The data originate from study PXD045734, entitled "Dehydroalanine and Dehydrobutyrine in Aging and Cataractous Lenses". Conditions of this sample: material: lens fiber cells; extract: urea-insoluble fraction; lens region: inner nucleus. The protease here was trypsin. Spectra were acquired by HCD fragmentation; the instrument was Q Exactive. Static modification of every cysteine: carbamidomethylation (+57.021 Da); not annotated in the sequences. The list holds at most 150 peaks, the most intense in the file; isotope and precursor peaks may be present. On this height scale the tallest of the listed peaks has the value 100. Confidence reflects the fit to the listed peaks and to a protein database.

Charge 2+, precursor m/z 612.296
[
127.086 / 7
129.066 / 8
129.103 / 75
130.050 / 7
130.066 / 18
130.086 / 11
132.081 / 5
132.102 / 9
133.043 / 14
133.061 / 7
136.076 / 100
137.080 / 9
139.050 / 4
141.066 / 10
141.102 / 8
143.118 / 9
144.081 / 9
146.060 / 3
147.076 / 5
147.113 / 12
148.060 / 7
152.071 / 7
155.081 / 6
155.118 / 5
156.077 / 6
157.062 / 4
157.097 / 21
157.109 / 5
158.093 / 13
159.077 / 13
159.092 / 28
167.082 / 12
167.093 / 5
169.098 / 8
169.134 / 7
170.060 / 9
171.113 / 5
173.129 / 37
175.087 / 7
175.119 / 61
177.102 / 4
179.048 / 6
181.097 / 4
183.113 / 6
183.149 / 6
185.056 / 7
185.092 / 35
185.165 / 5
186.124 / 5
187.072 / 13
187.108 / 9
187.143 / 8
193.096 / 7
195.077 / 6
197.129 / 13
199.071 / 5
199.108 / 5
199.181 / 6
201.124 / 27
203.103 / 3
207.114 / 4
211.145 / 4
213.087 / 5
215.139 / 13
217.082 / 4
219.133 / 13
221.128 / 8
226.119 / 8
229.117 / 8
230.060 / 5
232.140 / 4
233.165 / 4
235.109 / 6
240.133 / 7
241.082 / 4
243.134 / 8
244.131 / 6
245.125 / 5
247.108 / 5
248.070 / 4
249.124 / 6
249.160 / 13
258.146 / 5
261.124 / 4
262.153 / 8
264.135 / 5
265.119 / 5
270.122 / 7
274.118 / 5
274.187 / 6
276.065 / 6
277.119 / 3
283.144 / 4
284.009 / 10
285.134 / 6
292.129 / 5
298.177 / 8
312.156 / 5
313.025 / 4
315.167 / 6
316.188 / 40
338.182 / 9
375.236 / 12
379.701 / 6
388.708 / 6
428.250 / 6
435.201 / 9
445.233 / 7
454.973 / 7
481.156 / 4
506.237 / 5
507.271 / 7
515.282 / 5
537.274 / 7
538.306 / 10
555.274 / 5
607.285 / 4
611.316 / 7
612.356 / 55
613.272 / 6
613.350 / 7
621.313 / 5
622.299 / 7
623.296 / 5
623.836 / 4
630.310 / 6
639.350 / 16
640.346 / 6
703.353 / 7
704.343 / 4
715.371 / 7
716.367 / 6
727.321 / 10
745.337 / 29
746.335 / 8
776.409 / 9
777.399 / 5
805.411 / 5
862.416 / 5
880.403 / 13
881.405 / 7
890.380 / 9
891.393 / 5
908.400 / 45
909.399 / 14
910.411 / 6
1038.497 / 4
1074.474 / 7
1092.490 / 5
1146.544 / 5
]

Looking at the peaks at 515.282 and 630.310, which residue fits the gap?
With a residue mass of 115.027, aspartate (D) matches the gap of 115.028.

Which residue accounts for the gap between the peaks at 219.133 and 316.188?
The difference is 97.055, which corresponds to proline (P), residue mass 97.053.

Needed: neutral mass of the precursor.
Computed: 1222.577 Da. Method: (m/z − 1.00728) × 2.

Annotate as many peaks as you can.
132.10 y1
136.08 imm Y
137.08 imm Y+i
169.10 b2-NH3
186.12 b2
201.12 y2-H2O
219.13 y2
258.15 b5^2
298.18 y3-H2O
315.17 b3
316.19 y3
428.25 b4
481.16 internal SDDY
515.28 b5
630.31 b6
727.32 b7-H2O
745.34 b7
746.34 b7+i
880.40 a8
881.41 a8+i
890.38 b8-H2O
908.40 b8
909.40 b8+i
1074.47 b10-H2O
1092.49 b10

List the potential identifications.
{"KGELSDDYPSL": "99%"}

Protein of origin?
Beta-crystallin A4 (CRYBA4, P53673), residues 119 to 129.

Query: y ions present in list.
y1, y2 and y3.